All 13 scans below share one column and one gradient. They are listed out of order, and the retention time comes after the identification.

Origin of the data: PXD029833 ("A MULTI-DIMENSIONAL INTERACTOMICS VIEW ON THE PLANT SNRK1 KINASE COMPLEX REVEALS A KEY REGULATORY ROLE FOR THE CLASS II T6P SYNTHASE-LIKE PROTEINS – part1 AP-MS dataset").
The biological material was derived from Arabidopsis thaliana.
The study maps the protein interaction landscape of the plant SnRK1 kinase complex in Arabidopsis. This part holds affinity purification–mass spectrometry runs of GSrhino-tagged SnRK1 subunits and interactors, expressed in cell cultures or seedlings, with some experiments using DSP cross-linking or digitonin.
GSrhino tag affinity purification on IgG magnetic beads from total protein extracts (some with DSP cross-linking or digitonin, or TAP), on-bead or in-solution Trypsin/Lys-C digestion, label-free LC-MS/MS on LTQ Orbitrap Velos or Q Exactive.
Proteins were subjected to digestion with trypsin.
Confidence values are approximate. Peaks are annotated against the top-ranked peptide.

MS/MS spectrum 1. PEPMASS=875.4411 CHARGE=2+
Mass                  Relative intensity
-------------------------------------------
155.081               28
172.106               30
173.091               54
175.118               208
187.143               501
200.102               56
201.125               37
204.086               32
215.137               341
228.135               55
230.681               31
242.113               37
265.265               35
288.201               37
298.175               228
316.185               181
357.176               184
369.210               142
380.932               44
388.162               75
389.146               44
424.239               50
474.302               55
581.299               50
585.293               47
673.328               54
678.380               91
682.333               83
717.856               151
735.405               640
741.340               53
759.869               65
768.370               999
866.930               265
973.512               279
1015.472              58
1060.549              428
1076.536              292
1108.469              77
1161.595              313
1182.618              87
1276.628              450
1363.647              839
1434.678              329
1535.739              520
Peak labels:
155.081  internal TA-H2O
173.091  internal TA
175.118  y1+
187.143  a2+
215.137  b2+
288.201  y2+
298.175  b3-H2O+
316.185  b3+
369.210  b4-H2O+
474.302  y4+
581.299  y11++
673.328  y13-H2O++
678.380  y6+
682.333  y13++
717.856  y14++
735.405  y7+
759.869  y15-NH3++
768.370  y15++
866.930  precursor-NH3++
973.512  y9+
1015.472  b10+
1060.549  y10+
1161.595  y11+
1276.628  y12+
1363.647  y13+
1434.678  y14+
1535.739  y15+
Rank 1: TLTASDTSTHGGFSVLR (confidence 99%)
Eluted at 38.6 min

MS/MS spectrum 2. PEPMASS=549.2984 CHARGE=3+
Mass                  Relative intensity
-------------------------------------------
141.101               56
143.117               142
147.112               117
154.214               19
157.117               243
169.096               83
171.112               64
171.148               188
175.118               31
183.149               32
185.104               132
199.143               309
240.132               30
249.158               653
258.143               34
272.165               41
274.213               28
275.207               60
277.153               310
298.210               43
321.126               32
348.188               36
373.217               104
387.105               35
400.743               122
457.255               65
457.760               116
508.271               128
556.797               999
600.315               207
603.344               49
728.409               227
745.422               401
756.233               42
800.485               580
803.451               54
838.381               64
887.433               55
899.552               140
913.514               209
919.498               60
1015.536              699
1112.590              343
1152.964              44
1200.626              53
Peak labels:
143.117  internal AV-CO
147.112  y1+
171.112  internal AV
240.132  internal AVS-H2O
249.158  a2+
258.143  internal AVS
275.207  y2+
277.153  b2+
348.188  b3+
508.271  y9++
556.797  y10++
600.315  y11++
603.344  y5+
803.451  y7+
1015.536  y9+
1112.590  y10+
Rank 1: YLAVSPPDTVEQAKK (confidence 99%)
Eluted at 36.4 min

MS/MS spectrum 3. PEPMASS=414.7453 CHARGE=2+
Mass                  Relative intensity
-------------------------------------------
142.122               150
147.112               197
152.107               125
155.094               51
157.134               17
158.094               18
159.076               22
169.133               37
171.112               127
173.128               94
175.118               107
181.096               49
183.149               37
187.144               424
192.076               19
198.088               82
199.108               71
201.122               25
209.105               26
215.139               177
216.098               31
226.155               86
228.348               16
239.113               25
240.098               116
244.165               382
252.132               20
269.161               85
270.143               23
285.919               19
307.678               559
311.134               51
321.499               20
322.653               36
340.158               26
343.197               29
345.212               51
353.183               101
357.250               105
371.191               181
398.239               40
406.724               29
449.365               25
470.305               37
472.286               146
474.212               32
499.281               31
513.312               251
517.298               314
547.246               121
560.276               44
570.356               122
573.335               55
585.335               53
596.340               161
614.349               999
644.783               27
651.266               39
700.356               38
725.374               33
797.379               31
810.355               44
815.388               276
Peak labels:
147.112  y1+
171.112  internal TP-CO
181.096  internal TP-H2O
187.144  a2+
199.108  internal TP
215.139  b2+
226.155  y2-H2O+
244.165  y2+
252.132  internal PTA-H2O
270.143  internal PTA
307.678  y6++
345.212  y3+
371.191  internal TPTA
398.239  y4-H2O+
499.281  y5-H2O+
517.298  y5+
596.340  y6-H2O+
614.349  y6+
Rank 1: LTPTATPK (confidence 99%)
Eluted at 29.6 min

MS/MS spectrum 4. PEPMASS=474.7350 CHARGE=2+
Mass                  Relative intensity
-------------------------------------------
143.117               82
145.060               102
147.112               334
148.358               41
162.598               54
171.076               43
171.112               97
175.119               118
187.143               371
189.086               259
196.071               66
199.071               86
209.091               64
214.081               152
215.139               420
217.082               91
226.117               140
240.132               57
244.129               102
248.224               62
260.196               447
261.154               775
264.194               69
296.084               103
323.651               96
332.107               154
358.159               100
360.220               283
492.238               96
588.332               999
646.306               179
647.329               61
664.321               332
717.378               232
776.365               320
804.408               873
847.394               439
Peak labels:
145.060  b2+
147.112  y1+
189.086  internal SE-CO
199.071  internal SE-H2O
214.081  b3-H2O+
217.082  internal SE
244.129  y2-NH3+
261.154  y2+
332.107  internal SED
358.159  internal EDL
360.220  y3+
588.332  y5+
717.378  y6+
804.408  y7+
Rank 1: GSSEDLVNK (confidence 99%)
Eluted at 29.6 min

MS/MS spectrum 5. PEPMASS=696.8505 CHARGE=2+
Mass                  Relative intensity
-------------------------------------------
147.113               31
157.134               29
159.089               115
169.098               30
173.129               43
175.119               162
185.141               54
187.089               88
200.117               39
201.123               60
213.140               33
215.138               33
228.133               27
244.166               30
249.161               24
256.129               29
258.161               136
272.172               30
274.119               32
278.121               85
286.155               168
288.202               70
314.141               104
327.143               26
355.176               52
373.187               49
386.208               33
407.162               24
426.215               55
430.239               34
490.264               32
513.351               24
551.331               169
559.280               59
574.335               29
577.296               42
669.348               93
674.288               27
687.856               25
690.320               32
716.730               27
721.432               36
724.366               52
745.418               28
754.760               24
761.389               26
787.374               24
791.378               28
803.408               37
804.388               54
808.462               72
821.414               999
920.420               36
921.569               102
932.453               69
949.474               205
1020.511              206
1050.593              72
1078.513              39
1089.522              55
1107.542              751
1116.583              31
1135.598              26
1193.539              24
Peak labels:
173.129  internal SL-CO
175.119  y1+
201.123  internal SL
258.161  a2+
274.119  internal WS
286.155  b2+
355.176  b3-H2O+
373.187  b3+
386.208  y3-NH3+
426.215  b4-H2O+
490.264  y4+
559.280  y5-H2O+
577.296  y5+
724.366  y6+
803.408  y7-H2O+
804.388  y7-NH3+
821.414  y7+
932.453  y8-NH3+
949.474  y8+
1020.511  y9+
1089.522  y10-H2O+
1107.542  y10+
Rank 1: VWSAQPFSSLDR (confidence 99%)
Eluted at 42.1 min

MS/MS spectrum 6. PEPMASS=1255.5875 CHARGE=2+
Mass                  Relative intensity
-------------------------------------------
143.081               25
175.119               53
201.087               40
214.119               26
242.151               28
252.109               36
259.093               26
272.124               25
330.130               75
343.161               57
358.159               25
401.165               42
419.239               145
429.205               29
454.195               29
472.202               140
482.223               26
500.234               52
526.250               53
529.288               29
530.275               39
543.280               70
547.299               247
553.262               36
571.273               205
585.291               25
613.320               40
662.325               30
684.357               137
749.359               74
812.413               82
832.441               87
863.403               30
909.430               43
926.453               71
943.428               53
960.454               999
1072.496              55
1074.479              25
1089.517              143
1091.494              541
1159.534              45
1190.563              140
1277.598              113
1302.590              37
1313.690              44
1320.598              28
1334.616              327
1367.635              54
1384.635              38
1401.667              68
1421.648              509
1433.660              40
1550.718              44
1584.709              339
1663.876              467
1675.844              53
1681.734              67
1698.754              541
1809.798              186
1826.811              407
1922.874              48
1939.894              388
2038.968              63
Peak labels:
143.081  b2+
175.119  y1+
201.087  internal AE
214.119  b3+
242.151  internal LQ
259.093  internal EE
272.124  internal AAE
330.130  internal AEE
343.161  b4+
358.159  internal EEV
401.165  internal AAEE
419.239  y3+
454.195  b5-H2O+
472.202  b5+
529.288  y4-H2O+
530.275  y4-NH3+
543.280  a6+
547.299  y4+
553.262  b6-H2O+
571.273  b6+
662.325  y5+
684.357  b7+
749.359  y6+
812.413  b8+
863.403  y7+
909.430  b9-NH3+
926.453  b9+
943.428  y8-NH3+
960.454  y8+
1072.496  b10-NH3+
1089.517  b10+
1091.494  y9+
1159.534  b11-NH3+
1190.563  y10+
1277.598  y11+
1302.590  b13-H2O+
1320.598  b13+
1334.616  y12+
1401.667  b14-H2O+
1421.648  y13+
1550.718  b15+
1584.709  y14+
1681.734  y15-NH3+
1698.754  y15+
1809.798  y16-NH3+
1826.811  y16+
1922.874  y17-NH3+
1939.894  y17+
2038.968  y18+
Rank 1: AAAEEVLQNYSGSVMPNSDQPFR (confidence 99%)
Eluted at 42.3 min

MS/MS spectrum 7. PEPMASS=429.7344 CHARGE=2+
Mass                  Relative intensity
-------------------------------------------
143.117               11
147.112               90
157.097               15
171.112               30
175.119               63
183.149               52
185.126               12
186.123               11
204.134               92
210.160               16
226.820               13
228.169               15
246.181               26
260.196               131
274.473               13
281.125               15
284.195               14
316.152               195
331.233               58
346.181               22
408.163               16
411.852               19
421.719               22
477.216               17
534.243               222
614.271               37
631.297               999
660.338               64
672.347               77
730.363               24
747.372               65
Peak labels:
175.119  y1+
210.160  b2-H2O+
228.169  b2+
316.152  y6++
534.243  y5+
614.271  y6-NH3+
631.297  y6+
730.363  y7+
Rank 1: KVPGGNMR (confidence 99%)
Eluted at 27.3 min

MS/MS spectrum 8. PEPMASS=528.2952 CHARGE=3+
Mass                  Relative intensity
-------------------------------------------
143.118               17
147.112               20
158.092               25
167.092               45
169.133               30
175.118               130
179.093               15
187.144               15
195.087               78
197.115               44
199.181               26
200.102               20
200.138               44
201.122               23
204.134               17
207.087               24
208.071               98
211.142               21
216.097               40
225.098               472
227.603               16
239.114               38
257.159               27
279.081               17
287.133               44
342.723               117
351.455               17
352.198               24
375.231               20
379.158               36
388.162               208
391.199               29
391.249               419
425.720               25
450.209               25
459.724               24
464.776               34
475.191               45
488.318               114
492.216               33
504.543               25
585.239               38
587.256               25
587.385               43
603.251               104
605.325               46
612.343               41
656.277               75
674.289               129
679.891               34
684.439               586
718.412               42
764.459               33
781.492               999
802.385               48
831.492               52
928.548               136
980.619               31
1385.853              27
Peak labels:
158.092  y1-NH3+
175.118  y1+
200.102  internal QA
200.138  internal AK
201.122  internal VT
207.087  b2-H2O+
216.097  internal SQ
225.098  b2+
257.159  y2-NH3+
287.133  internal SQA
342.723  y6++
379.158  internal YSQ
388.162  b3+
391.249  y7++
475.191  b4+
488.318  y4+
585.239  b5-H2O+
587.385  y5+
603.251  b5+
656.277  b6-H2O+
674.289  b6+
679.891  y12++
684.439  y6+
764.459  y7-NH3+
781.492  y7+
802.385  b7+
980.619  y9+
Rank 1: SHYSQAKPPVTIVR (confidence 99%)
Eluted at 33.6 min

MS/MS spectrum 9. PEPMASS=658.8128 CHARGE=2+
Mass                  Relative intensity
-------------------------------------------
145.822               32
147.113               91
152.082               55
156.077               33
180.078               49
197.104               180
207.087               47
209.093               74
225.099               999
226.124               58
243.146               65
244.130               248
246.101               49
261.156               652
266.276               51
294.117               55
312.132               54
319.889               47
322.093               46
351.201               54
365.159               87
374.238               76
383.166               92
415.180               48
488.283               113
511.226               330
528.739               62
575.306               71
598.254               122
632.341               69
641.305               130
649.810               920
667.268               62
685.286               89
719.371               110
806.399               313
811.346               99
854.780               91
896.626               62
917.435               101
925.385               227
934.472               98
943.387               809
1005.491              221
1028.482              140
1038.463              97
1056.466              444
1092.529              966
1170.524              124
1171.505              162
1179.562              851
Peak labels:
147.113  y1+
197.104  a2+
207.087  b2-H2O+
225.099  b2+
243.146  y2-H2O+
244.130  y2-NH3+
261.156  y2+
294.117  b3-H2O+
312.132  b3+
365.159  b4-H2O+
374.238  y3+
383.166  b4+
415.180  b9++
488.283  y4+
511.226  b5+
528.739  b11++
575.306  y5+
598.254  b6+
632.341  y6+
649.810  precursor-H2O++
667.268  b7-H2O+
685.286  b7+
719.371  y7+
806.399  y8+
811.346  b9-H2O+
917.435  y9-NH3+
925.385  b10-H2O+
934.472  y9+
943.387  b10+
1005.491  y10+
1028.482  a11+
1038.463  b11-H2O+
1056.466  b11+
1092.529  y11+
1170.524  b12+
1179.562  y12+
Rank 1: HSSAQSSGSNINK (confidence 99%)
Eluted at 25.0 min

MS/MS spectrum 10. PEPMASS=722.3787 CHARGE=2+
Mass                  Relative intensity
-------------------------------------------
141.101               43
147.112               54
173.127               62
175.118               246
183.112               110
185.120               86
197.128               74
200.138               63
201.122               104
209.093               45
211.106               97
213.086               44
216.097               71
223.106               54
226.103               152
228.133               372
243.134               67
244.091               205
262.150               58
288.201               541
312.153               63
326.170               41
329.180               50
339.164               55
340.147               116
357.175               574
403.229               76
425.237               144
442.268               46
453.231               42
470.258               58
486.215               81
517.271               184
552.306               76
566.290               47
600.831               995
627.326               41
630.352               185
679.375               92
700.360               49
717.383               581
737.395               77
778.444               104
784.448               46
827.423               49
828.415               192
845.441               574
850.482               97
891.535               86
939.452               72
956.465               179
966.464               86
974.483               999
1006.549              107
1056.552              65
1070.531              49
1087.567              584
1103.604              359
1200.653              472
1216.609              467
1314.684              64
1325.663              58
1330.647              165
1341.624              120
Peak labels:
173.127  internal SI-CO
175.118  y1+
183.112  internal SI-H2O
200.138  a2+
201.122  internal SI
211.106  b2-NH3+
216.097  internal QS
228.133  b2+
243.134  internal EL
244.091  internal NE
288.201  y2+
329.180  a3+
339.164  b3-H2O+
340.147  b3-NH3+
357.175  b3+
403.229  y3+
453.231  b4-NH3+
470.258  b4+
486.215  internal NELE
517.271  y4+
630.352  y5+
700.360  y6-NH3+
717.383  y6+
828.415  y7-NH3+
845.441  y7+
956.465  y8-H2O+
974.483  y8+
1070.531  y9-NH3+
1087.567  y9+
1216.609  y10+
1330.647  y11+
Rank 1: INELEQSINDLR (confidence 99%)
Eluted at 41.9 min

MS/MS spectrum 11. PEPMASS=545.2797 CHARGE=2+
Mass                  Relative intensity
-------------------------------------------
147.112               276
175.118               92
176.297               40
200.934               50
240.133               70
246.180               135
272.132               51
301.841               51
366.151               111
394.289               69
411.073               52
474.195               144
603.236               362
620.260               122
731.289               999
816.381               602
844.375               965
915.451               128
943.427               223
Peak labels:
147.112  y1+
246.180  y2+
272.132  b2+
366.151  b6++
474.195  b4+
603.236  b5+
731.289  b6+
816.381  a7+
844.375  b7+
915.451  y8-H2O+
943.427  b8+
Rank 1: RDSDEQIVK (confidence 99%)
Eluted at 28.5 min

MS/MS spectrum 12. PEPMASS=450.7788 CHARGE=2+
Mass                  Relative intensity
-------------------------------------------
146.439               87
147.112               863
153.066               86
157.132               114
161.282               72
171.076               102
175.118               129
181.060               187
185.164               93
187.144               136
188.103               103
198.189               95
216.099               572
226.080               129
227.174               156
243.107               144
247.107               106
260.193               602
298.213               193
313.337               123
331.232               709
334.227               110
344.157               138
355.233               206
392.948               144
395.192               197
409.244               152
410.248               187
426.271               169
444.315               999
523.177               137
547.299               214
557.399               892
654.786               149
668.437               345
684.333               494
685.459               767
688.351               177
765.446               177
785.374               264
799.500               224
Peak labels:
147.112  y1+
188.103  a2+
216.099  b2+
227.174  internal LL
243.107  internal NQ
260.193  y2+
298.213  internal LLA
331.232  y3+
344.157  b3+
355.233  internal QLL
426.271  internal QLLA
444.315  y4+
557.399  y5+
668.437  y6-NH3+
685.459  y6+
799.500  y7+
Rank 1: TNQLLAIK (confidence 99%)
Eluted at 38.9 min

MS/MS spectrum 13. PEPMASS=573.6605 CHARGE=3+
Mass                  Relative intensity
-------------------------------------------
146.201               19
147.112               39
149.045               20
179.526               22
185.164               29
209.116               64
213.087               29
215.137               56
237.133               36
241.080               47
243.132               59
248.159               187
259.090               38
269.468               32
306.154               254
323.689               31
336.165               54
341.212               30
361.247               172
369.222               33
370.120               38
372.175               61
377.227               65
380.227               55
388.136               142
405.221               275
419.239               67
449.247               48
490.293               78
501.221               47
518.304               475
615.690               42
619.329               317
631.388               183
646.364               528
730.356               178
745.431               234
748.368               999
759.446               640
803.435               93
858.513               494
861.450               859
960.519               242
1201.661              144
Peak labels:
147.112  y1+
215.137  internal LT
237.133  y4-NH3++
241.080  internal EE-H2O
243.132  internal IE
248.159  y2+
259.090  internal EE
306.154  internal PAH
361.247  y3+
370.120  internal EEE-H2O
372.175  internal IEE
380.227  b7++
388.136  internal EEE
405.221  internal PAHV
419.239  b4+
518.304  b5+
619.329  y5+
631.388  b6+
646.364  internal PAHVLQ
730.356  y6-H2O+
748.368  y6+
759.446  b7+
803.435  y14++
858.513  b8+
861.450  y7+
960.519  y8+
1201.661  y10+
Rank 1: IPAHVLQVIEEELTK (confidence 99%)
Eluted at 44.9 min